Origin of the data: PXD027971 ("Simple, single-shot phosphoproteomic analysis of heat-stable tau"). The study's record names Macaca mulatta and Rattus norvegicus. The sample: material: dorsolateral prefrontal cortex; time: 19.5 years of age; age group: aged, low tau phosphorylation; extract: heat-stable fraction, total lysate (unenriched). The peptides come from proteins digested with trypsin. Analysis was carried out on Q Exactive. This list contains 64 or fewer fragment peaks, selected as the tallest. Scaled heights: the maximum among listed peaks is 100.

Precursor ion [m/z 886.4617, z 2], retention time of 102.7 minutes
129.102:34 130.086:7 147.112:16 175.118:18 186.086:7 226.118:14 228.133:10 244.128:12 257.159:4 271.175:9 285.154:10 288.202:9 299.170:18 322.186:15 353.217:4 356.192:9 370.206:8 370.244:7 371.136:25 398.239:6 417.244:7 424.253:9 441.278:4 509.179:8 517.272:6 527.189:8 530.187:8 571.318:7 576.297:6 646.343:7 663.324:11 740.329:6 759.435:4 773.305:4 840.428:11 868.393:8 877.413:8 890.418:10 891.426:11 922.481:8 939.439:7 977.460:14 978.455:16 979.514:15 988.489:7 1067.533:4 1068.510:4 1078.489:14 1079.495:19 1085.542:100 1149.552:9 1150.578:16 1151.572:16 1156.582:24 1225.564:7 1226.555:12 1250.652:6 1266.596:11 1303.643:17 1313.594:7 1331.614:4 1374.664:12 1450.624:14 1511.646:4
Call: LGGAVAFAPPEVSTEQAK, 0.99
Calculated mass: 1770.9152 Da
Backbone bonds with an ion: 11 of 17
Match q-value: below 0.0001
From protein: non-specific serine/threonine protein kinase (AAK1, A0A1D5Q520)
Residues: 924-941
Observed mass: 1770.909 Da
Assignments:
- 129.102: y1-H2O
- 130.086: y1-NH3
- 147.112: y1
- 186.086: int GGA
- 228.133: b3
- 271.175: a4
- 285.154: int GGAV
- 299.170: b4
- 370.244: a5
- 398.239: b5
- 576.297: y5
- 663.324: y6
- 891.426: y8
- 988.489: y9
- 1067.533: y10-H2O
- 1068.510: y10-NH3
- 1085.542: y10
- 1156.582: y11
- 1303.643: y12
- 1374.664: y13